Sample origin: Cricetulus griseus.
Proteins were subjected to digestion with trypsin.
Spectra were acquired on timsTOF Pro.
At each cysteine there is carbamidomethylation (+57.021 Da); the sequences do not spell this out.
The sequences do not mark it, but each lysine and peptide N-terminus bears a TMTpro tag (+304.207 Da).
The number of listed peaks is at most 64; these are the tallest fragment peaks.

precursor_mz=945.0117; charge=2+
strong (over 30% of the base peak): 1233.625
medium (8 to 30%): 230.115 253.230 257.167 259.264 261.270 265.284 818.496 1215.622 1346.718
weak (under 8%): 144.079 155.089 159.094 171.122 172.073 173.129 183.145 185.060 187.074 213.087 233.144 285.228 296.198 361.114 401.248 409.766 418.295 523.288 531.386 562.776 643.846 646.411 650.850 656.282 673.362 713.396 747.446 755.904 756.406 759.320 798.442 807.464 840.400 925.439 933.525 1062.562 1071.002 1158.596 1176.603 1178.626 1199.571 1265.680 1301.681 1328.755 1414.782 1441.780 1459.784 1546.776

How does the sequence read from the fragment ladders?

The neutral mass calculated from the precursor m/z 945.0117 and charge 2+ is 1888.009 Da.

b series, N-terminal end first, starting from the mass of a proton (1.007):
b1 418.295: +417.288 = L/I with the terminal +304.21
b2 531.386: +113.091 = L/I
b3 646.411: +115.025 = D
b4 747.446: +101.035 = T
b5 818.496: +71.050 = A
b6 933.525: +115.029 = D
b7 1062.562: +129.037 = E
b8 1176.603: +114.041 = N
b9 1233.625: +57.022 = G
b10 1346.718: +113.093 = L/I
b11 1459.784: +113.066 = L/I
From the end of the b ladder to the whole peptide (MH+, less water): 411.22 = an open gap

Combined: LLDTADENGLL[411.22]. These steps give only the mass of each gap. L is written for L/I.

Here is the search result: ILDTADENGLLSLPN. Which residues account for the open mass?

411.22 Da is SLPN, whose residues add up to 411.212.
The peptide's calculated mass is 1888.011 Da.

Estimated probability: 99%
Explained peaks:
230.115,y2 +PN
418.295,b1 +I
531.386,b2 +L
646.411,b3 +D
747.446,b4 +T
818.496,b5 +A
933.525,b6 +D
1062.562,b7 +E
1176.603,b8 +N
1233.625,b9 +G
1346.718,b10 +L
1459.784,b11 +L
213.087,y2-NH3
1158.596,b8-H2O
1215.622,b9-H2O
1441.780,b11-H2O
172.073,NG internal